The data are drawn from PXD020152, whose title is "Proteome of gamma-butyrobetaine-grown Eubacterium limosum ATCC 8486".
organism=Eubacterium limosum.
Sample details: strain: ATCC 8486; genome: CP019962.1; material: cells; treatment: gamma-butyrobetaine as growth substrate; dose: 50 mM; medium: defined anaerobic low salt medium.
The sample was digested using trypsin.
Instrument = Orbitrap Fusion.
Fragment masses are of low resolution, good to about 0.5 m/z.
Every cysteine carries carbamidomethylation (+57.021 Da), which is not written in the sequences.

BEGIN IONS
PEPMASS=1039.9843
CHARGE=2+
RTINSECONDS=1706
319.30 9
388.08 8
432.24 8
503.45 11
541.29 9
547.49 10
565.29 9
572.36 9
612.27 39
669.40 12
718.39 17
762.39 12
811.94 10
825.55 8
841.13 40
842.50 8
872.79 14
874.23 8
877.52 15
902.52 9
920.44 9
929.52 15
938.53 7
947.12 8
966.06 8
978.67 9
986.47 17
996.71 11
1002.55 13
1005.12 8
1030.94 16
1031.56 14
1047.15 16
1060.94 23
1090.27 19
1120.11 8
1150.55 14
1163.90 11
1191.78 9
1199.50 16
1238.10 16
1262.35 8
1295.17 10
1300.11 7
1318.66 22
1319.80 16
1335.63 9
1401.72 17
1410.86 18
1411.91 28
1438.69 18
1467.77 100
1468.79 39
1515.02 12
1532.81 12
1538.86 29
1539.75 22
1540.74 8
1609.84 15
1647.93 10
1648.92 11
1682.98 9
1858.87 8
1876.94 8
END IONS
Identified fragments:
319.30  y3
432.24  y4
547.49  y5
1150.55  y10
1410.86  y12
1467.77  y13
1538.86  y14
1609.84  y15
874.23  y16++
541.29  b5
612.27  b6
669.40  b7
929.52  b9
1318.66  b12
1532.81  b14
1647.93  b15
938.53  b17++
1401.72  b13-H2O
1858.87  b17-NH3
1030.94  precursor-H2O++
1319.80  b12 isotope
1468.79  y13 isotope
1539.75  y14 isotope
1648.92  b15 isotope
Best hit: ACTHAAGPYNFQTIDIDGK, very strong
Modifications: only the fixed ones; Formula: C90H135N25O30S; Bond coverage: 11 of 18; Residues whose order the peaks leave open: A1-T3, P8-Y9, N10-Q12, T13-I14, G18-K19